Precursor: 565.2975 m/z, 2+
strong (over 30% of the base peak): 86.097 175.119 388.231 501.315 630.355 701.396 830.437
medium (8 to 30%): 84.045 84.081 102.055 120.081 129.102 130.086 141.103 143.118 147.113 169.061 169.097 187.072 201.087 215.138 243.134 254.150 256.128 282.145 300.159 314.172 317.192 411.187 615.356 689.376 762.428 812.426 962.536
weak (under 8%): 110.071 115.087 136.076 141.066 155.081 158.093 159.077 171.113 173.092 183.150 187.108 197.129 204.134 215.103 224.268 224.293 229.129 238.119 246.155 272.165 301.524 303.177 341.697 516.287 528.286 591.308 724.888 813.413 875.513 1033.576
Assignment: EGLEAELAAAR (prob. 99%)
Formula: C47H80N14O18; Theoretical neutral mass: 1128.5775 Da; Error: +2.6 ppm; Explained intensity: 64%; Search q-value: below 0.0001; Order not shown by the fragments: E1-G2
Explained peaks:
175.119 → y1
246.155 → y2
317.192 → y3
388.231 → y4
501.315 → y5
630.355 → y6
701.396 → y7
830.437 → y8
187.072 → b2
300.159 → b3
158.093 → y1-NH3
229.129 → y2-NH3
812.426 → y8-H2O
169.061 → b2-H2O
282.145 → b3-H2O
411.187 → b4-H2O
102.055 → a1
159.077 → a2
272.165 → a3
143.118 → GL-CO internal
171.113 → GL internal
173.092 → EA-CO internal
201.087 → EA internal
215.138 → LE-CO internal
243.134 → LE internal
314.172 → LEA internal
84.045 → imm E-H2O
86.097 → imm L/I

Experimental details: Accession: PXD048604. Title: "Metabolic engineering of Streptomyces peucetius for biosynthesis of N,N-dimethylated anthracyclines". Material from Streptomyces peucetius subsp. caesius was analysed. Digest: trypsin. Instrument used: Q Exactive HF. Fragmentation used: HCD.